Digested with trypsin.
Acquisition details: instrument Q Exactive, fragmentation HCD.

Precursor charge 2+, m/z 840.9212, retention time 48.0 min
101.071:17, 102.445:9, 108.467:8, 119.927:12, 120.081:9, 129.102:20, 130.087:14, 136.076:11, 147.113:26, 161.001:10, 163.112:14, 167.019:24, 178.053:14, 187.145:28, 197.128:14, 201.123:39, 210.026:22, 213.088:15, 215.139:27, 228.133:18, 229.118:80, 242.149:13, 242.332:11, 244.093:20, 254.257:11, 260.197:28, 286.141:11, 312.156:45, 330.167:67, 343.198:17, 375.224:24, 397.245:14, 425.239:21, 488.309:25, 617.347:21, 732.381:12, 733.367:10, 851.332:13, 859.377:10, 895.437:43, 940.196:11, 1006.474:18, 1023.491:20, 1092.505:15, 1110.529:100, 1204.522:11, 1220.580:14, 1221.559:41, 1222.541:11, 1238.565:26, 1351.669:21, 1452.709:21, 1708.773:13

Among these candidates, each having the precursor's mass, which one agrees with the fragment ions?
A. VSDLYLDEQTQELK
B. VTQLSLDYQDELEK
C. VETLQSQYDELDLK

Selected: C, VETLQSQYDELDLK.

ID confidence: secure, 99%
Annotated peaks:
101.071,immonium Q
129.102,y1-H2O
130.087,y1-NH3
136.076,immonium Y
147.113,y1
187.145,internal TL-CO
197.128,internal TL-H2O
201.123,a2
215.139,internal TL
229.118,b2
242.149,internal LQ
260.197,y2
312.156,b3-H2O
330.167,b3
343.198,internal TLQ
375.224,y3
425.239,b4-H2O
488.309,y4
617.347,y5
732.381,y6
895.437,y7
1006.474,y8-NH3
1023.491,y8
1092.505,y9-H2O
1110.529,y9
1220.580,y10-H2O
1221.559,y10-NH3
1351.669,y11
1452.709,y12